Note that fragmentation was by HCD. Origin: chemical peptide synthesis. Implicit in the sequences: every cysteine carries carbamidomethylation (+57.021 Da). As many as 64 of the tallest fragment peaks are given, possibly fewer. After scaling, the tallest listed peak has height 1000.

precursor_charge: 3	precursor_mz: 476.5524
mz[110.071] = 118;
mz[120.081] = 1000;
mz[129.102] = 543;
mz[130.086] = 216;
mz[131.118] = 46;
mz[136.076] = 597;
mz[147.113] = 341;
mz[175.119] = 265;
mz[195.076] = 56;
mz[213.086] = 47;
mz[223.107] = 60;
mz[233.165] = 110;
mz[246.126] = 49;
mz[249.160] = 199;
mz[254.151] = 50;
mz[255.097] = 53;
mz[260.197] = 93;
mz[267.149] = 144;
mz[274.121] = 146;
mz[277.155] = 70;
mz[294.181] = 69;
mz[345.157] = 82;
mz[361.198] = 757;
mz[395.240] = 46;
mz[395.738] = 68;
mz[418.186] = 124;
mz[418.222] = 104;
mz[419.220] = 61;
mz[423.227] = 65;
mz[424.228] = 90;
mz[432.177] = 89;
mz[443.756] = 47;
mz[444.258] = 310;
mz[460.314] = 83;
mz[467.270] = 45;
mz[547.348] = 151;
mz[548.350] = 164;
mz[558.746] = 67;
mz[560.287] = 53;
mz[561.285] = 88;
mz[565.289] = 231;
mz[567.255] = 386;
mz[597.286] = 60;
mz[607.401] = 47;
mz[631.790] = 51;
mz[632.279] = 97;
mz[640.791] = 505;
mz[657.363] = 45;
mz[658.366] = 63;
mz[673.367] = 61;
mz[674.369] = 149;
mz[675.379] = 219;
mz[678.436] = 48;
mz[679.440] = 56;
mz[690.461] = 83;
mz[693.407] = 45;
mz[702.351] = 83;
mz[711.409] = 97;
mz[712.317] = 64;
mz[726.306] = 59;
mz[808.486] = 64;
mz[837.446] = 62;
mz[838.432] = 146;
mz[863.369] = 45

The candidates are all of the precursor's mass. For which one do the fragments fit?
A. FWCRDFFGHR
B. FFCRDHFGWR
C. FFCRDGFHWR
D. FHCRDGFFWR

FFCRDHFGWR, choice B. b and y ion matches: 3 for A, 10 for B, 6 for C and 3 for D.

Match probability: 99%
What each peak is:
mz,ion
110.071,Imm-H
120.081,Imm-F
175.119,y1
267.149,a2
361.198,y2
418.222,y3
432.177,b6++
558.746,y8-NH3++
565.289,y4
567.255,y8++
631.790,y9-H2O++
632.279,y9-NH3++
640.791,y9++
702.351,y5
726.306,b5
863.369,b6